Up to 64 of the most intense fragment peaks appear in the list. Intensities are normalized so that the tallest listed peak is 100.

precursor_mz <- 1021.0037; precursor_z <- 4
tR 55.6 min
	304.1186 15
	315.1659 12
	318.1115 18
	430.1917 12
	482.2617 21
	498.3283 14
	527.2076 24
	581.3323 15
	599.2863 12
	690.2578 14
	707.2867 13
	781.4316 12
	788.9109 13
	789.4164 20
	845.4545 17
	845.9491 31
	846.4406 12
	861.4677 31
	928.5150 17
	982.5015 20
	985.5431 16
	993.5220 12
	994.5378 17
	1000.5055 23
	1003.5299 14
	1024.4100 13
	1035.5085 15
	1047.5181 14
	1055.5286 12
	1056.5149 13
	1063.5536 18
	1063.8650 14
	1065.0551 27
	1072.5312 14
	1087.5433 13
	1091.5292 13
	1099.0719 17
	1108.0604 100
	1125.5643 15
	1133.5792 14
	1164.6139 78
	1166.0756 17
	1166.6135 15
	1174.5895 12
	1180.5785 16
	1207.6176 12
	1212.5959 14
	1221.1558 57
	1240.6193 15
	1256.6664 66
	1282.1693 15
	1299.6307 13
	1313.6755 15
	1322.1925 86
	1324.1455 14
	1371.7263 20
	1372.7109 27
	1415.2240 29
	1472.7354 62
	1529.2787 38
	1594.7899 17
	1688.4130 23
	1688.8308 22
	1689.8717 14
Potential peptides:
1) SVGADNYDAMLDSVMALISQYDVGRDKTHFSIVTYAK - 0.90
Mods: none
Calculated mass: 4079.9609 Da
Precursor error: +6.1 ppm
Matched intensity: 60%
Bond coverage: 20 of 36
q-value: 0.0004
Ions assigned: y19^2 (1108.0604), y23^2 (1322.1925), y20^2 (1164.6139), y22^2 (1256.6664), y26^2 (1472.7354), y21^2 (1221.1558), y27^2 (1529.2787), y15^2 (861.4677), y25^2 (1415.2240), b6-17 (527.2076), y17^2 (1000.5055), y4 (482.2617), y24^2 (1371.7263), y28^3 (1063.5536), internal-DAM (318.1115), y28^2 (1594.7899), y8 (928.5150), y19-18^2 (1099.0719), y30^3 (1125.5643), y5 (581.3323), y10 (1166.6135), y23-17^2 (1313.6755), b7 (707.2867), b10 (1024.4100), y7 (781.4316), y18-18^2 (1055.5286), b5 (430.1917), b4 (315.1659)

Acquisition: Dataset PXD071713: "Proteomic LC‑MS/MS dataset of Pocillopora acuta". The sample was sourced from Pocillopora acuta. Sample conditions: material: whole larvae (pool of 10); time: planula larva. Cleavage enzyme: trypsin. The fragmentation method was HCD, and the measurements were made on Q Exactive HF.